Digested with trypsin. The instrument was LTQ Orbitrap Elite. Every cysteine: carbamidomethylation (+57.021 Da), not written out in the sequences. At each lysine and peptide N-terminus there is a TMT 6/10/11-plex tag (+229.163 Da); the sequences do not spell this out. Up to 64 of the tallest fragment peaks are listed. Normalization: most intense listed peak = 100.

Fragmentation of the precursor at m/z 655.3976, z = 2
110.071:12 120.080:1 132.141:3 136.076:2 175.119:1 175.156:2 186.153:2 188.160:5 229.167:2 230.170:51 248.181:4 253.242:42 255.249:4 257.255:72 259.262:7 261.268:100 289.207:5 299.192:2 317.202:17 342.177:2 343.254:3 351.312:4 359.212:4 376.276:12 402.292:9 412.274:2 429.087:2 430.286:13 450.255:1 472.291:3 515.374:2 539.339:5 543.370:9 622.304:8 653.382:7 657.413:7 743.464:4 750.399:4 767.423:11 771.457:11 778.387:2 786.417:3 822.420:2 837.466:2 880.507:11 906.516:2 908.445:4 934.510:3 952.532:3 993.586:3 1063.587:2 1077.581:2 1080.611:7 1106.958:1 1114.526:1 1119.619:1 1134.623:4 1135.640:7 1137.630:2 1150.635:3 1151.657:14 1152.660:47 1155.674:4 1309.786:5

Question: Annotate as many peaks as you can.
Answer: 136.076 -> Y immonium; 230.170 -> whole tag; 289.207 -> a1; 317.202 -> b1; 342.177 -> internal-LNN; 376.276 -> y1; 402.292 -> a2; 412.274 -> b2-H2O; 430.286 -> b2; 515.374 -> a3; 539.339 -> y2; 543.370 -> b3; 653.382 -> y3; 657.413 -> b4; 743.464 -> a5; 750.399 -> y4-NH3; 767.423 -> y4; 771.457 -> b5; 880.507 -> y5; 993.586 -> y6; 1309.786 -> precursor

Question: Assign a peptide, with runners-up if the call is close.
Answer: {"SILNNYK": "firm, 99%"}

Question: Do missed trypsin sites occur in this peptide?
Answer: No site was missed.